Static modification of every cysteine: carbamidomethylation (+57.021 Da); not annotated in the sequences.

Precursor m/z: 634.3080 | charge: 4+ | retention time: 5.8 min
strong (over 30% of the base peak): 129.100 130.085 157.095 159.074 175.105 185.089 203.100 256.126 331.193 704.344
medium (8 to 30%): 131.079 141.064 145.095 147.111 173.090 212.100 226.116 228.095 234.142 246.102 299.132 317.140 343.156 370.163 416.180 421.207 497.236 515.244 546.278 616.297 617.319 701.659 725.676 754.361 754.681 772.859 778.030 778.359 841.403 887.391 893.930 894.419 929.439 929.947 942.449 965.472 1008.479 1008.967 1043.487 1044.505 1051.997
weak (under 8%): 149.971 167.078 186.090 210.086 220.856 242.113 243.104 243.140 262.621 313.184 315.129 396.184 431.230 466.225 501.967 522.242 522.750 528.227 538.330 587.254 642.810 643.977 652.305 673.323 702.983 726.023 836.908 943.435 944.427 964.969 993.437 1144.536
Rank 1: TTASASSAANKGGQASTTTHSASQPSK
Assignment confidence: 0.99
Could also be: none in contention
Mods: none | Formula: C100H168N34O43 | Calculated monoisotopic mass: 2533.2005 Da | Matched intensity: 77% | Backbone bonds with an ion: 19 of 26 | Order taken from the database: S4-A5, G12-A15, S23-Q24
Annotated peaks: 129.100 -> y1-H2O; 130.085 -> y1-NH3; 131.079 -> internal AS-CO; 141.064 -> internal AS-H2O; 145.095 -> internal TA-CO; 147.111 -> y1; 157.095 -> y3-H2O++; 159.074 -> internal AS; 173.090 -> internal TA; 175.105 -> a2; 185.089 -> b2-H2O; 186.090 -> b2-H2O M+1; 203.100 -> b2; 226.116 -> internal QP; 234.142 -> y2; 243.104 -> internal GGQ; 243.140 -> internal NK; 256.126 -> b3-H2O; 313.184 -> y3-H2O; 317.140 -> internal ASAS; 331.193 -> y3; 343.156 -> b4-H2O; 421.207 -> y8++; 515.244 -> b12-H2O++; 546.278 -> y5; 616.297 -> y12++; 617.319 -> y6; 642.810 -> y13-H2O++; 652.305 -> b15++; 701.659 -> y22+++; 704.344 -> y7; 754.361 -> y24+++; 772.859 -> y16++; 778.030 -> y25+++; 778.359 -> y25+++ M+1; 836.908 -> y17++; 841.403 -> y8; 893.930 -> y18++; 929.439 -> y19++; 929.947 -> y19++ M+1; 942.449 -> y9; 964.969 -> y20++; 965.472 -> y20++ M+1; 1008.479 -> y21++; 1043.487 -> y22-NH3++; 1051.997 -> y22++; 1144.536 -> y11

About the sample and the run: Sampled organism(s): Arabidopsis thaliana. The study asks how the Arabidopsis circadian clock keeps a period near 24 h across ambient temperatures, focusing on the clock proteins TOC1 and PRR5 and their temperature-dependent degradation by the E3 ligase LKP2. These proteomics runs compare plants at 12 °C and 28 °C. Protease: trypsin. Spectra were acquired by HCD fragmentation; the instrument was Orbitrap Exploris 480.